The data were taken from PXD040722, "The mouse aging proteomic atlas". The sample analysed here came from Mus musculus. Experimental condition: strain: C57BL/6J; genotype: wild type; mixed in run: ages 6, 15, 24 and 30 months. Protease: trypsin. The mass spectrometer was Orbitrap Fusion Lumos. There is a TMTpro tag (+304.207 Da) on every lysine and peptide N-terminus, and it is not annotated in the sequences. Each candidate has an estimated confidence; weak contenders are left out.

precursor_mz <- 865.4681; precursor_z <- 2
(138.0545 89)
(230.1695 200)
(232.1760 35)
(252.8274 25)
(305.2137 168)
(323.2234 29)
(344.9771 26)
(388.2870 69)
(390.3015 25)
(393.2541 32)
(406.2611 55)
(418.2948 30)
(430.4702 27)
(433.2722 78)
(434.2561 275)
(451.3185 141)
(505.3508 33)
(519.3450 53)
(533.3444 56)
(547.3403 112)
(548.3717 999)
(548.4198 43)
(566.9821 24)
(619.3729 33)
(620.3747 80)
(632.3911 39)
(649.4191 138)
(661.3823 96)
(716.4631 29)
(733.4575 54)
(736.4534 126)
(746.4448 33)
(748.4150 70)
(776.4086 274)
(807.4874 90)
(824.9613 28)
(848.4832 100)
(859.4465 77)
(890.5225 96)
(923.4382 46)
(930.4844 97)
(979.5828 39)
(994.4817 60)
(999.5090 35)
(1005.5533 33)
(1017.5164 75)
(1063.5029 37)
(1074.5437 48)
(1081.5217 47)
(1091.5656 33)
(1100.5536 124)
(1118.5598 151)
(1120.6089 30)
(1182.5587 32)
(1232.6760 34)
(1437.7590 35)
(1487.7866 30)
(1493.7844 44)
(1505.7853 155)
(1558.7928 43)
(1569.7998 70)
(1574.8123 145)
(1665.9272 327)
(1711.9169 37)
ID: ELNDM[Oxidation]ASTPK (prob. 99%)
Formula: C61[13C]14H126N14[15N]4O25S
Precursor mass error: +0.2 ppm
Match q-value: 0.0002
Organism: Mus musculus
Order not shown by the fragments: none
Annotation: 305.2137 = tag ion; 406.2611 = a_1; 434.2561 = b_1; 451.3185 = y_1; 519.3450 = a_2; 547.3403 = b_2; 548.3717 = y_2; 632.3911 = y_3-NH3; 649.4191 = y_3; 661.3823 = b_3; 736.4534 = y_4; 748.4150 = a_4; 776.4086 = b_4; 807.4874 = y_5; 859.4465 = b_5-CH4SO; 890.5225 = y_6-CH4SO; 923.4382 = b_5; 930.4844 = b_6-CH4SO; 994.4817 = b_6; 1005.5533 = y_7-CH4SO; 1017.5164 = b_7-CH4SO; 1063.5029 = b_7-H2O; 1081.5217 = b_7; 1118.5598 = b_8-CH4SO; 1182.5587 = b_8; 1232.6760 = y_9-CH4SO